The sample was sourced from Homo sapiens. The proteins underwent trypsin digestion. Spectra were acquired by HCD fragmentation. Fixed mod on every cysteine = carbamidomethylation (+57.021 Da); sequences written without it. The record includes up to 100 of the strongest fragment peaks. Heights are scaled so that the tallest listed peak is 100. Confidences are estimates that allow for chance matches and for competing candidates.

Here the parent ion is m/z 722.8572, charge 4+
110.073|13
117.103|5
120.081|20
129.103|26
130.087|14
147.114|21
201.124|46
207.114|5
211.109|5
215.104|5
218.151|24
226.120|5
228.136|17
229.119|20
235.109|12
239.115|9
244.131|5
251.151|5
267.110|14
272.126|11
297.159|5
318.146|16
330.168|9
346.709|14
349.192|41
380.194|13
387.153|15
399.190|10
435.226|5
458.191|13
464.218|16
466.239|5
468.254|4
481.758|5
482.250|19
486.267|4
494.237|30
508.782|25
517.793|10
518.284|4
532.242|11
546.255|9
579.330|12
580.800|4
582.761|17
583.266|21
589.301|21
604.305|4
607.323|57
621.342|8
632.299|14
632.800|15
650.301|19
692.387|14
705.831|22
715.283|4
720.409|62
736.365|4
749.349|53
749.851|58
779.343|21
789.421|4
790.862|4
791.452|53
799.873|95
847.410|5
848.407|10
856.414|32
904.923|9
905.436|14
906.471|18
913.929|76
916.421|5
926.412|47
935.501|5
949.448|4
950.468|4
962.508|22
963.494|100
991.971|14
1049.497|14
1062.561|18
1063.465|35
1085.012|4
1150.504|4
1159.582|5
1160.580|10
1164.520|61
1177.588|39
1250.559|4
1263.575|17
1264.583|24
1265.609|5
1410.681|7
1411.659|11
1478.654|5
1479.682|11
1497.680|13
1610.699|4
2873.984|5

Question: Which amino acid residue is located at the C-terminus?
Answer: That is lysine (K).

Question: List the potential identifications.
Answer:
#1 VQEHLLAN[Deamidated]GVDLTSFVTHFEWDMAK	99%

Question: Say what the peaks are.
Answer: 110.073 immonium H | 120.081 immonium F | 129.103 y1-H2O | 130.087 y1-NH3 | 147.114 y1 | 201.124 y2-NH3 | 207.114 internal SF-CO | 211.109 b2-NH3 | 215.104 internal VD | 218.151 y2 | 228.136 b2 | 229.119 internal DL | 235.109 internal SF | 239.115 internal TH | 251.151 internal HL | 267.110 internal EH | 272.126 internal N[Deamidated]GV | 330.168 internal DLT | 349.192 y3 | 380.194 internal EHL | 387.153 internal N[Deamidated]GVD | 435.226 internal TSFV | 464.218 y4 | 466.239 a4 | 482.250 b9++ | 494.237 b4 | 532.242 y8++ | 579.330 a5 | 582.761 y9++ | 583.266 y9++ 13C | 589.301 b11++ | 607.323 b5 | 632.299 y10++ | 632.800 y10++ 13C | 650.301 y5 | 705.831 y11++ | 720.409 b6 | 749.349 y12++ | 749.851 y12++ 13C | 779.343 y6 | 790.862 y13-H2O++ | 791.452 b7 | 799.873 y13++ | 847.410 b22+++ | 856.414 y14++ | 904.923 y15-H2O++ | 906.471 b8 | 913.929 y15++ | 926.412 y7 | 935.501 a9 | 963.494 b9 | 991.971 y17++ | 1049.497 y18++ | 1062.561 b10 | 1063.465 y8 | 1085.012 y19++ | 1159.582 b11-H2O | 1164.520 y9 | 1177.588 b11 | 1263.575 y10 | 1264.583 y10 13C | 1479.682 y12-H2O | 1497.680 y12

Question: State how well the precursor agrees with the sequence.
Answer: m/z calculated: 722.8535. Resulting error: +5.1 ppm.

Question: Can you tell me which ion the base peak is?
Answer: It is b9 at m/z 963.494: the first 9 residues (VQEHLLANG), charge 1+.

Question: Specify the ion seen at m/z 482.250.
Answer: The m/z 482.250 peak is b9++, meaning the first 9 residues (VQEHLLANG), charge 2+.